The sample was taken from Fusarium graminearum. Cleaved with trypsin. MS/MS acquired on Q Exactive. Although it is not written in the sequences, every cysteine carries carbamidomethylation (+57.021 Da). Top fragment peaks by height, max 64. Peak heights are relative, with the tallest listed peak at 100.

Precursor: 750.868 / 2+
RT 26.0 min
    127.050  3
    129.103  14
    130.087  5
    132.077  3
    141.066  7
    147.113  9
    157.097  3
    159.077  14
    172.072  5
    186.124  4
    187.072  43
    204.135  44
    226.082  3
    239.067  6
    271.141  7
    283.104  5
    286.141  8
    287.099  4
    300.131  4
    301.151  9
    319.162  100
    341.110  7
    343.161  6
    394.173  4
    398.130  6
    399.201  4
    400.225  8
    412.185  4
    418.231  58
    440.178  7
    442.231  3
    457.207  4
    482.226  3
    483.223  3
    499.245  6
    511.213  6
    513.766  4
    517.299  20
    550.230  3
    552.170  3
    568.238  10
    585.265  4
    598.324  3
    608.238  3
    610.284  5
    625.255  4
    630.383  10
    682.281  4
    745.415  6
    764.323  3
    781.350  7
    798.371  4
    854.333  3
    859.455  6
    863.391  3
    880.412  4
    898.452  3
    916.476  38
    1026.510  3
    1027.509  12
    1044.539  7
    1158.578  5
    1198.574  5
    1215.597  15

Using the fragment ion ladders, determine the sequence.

Precursor: m/z 750.868; charge: 2+; neutral mass: 1499.721 Da.

From the C-terminus, the y series, with water plus one proton (19.018) as its origin:
y1 147.113: +128.095 = K
y2 204.135: +57.022 = G
y3 319.162: +115.027 = possibly D
y4 418.231: +99.069 = V
y5 517.299: +99.068 = V
y6 630.383: +113.084 = L/I
y7 745.415: +115.032 = D
y8 859.455: +114.040 = N
y9 916.476: +57.021 = G
y10 1044.539: +128.063 = Q
y11 1158.578: +114.039 = N
y12 1215.597: +57.019 = G
Between the last y ion and the whole peptide (MH+): 285.13 = a gap that could be E + R, or V + W

Take a proton (1.007) as the start and read the b series from the N-terminus:
b(n) 187.072: +186.065 = a gap that could be W, or A + D, or E + G
b(n) 286.141: +99.069 = V
b(n) 343.161: +57.020 = G
b(n) 457.207: +114.046 = N
b(n) 585.265: +128.058 = Q

That gives [186.065 Da]VGNQGNDLVV[115.027 Da]GK; these steps do not settle the rest. Each L may be isoleucine.

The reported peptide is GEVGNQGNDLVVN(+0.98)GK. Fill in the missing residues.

186.065 Da is GE, whose residues add up to 186.064.
115.027 Da is N(+0.98), whose residues add up to 115.027.
Its calculated mass is 1499.722 Da, and the precursor gives 1499.721.

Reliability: 0.99
Identified fragments:
ion	m/z
y1-H2O	129.103
y1-NH3	130.087
y1	147.113
int VG	157.097
a2	159.077
int GN	172.072
y2-H2O	186.124
b2	187.072
y2	204.135
int VGN	271.141
b3	286.141
int GND	287.099
int GNQ	300.131
y3-H2O	301.151
y3	319.162
b4	343.161
int VGNQ	399.201
y4	418.231
b5-NH3	440.178
int NDLV	442.231
b5	457.207
y10-H2O++	513.766
y5	517.299
b6-NH3	568.238
b6	585.265
b7-NH3	625.255
y6	630.383
y7	745.415
b9-NH3	854.333
y8	859.455
y9	916.476
y10-NH3	1027.509
y10	1044.539
y11	1158.578
y12-NH3	1198.574
y12	1215.597